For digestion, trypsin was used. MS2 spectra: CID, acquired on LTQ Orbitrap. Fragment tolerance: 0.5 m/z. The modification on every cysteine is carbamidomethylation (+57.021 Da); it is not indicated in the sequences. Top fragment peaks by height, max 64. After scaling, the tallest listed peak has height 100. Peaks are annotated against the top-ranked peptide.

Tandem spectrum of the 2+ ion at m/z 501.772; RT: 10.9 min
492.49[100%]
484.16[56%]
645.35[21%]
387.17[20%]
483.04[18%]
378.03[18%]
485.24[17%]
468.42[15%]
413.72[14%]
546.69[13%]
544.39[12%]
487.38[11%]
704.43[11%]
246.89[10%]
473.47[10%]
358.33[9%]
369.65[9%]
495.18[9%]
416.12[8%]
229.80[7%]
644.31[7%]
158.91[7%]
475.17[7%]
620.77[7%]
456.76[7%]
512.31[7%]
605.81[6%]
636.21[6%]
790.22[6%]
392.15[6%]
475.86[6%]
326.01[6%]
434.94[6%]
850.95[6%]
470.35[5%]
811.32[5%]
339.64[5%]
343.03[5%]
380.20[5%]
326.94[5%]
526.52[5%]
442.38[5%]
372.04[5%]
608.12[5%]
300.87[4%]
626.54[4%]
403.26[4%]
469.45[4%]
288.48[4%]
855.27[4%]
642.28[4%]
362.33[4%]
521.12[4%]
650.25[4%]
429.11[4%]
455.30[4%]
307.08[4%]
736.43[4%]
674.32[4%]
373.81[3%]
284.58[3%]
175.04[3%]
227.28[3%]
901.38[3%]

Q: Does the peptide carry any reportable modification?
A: No, nothing to report.

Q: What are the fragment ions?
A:
175.04 → y1
473.47 → y4
544.39 → y5
645.35 → y6
387.17 → y7++
901.38 → y9
358.33 → b4
644.31 → b7
455.30 → y4-H2O
413.72 → y8-H2O++
512.31 → b6-H2O
811.32 → b9-NH3
492.49 → p-H2O++

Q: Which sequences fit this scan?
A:
- TGAQTANALR, near certain, 99%

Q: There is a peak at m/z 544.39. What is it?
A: m/z 544.39 corresponds to y5, i.e. the last 5 residues (ANALR), charge 1+.